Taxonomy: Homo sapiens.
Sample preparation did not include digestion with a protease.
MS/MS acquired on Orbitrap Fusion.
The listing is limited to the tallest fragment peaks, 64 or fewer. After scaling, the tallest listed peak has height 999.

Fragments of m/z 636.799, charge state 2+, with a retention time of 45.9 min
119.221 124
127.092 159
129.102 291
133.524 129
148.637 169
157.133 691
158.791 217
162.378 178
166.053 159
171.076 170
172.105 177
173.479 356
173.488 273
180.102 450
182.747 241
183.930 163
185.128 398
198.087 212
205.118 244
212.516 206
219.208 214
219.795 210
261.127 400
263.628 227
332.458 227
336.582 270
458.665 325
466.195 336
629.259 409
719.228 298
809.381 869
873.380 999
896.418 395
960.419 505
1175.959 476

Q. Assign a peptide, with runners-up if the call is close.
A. {"ALQSPFYGDKM(+15.99)": "firm, 99%"}

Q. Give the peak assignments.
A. 157.13 -> a2 | 166.05 -> y1 | 185.13 -> b2 | 466.20 -> y4 | 629.26 -> y5 | 809.38 -> y7-CH4SO | 873.38 -> y7 | 896.42 -> y8-CH4SO | 960.42 -> y8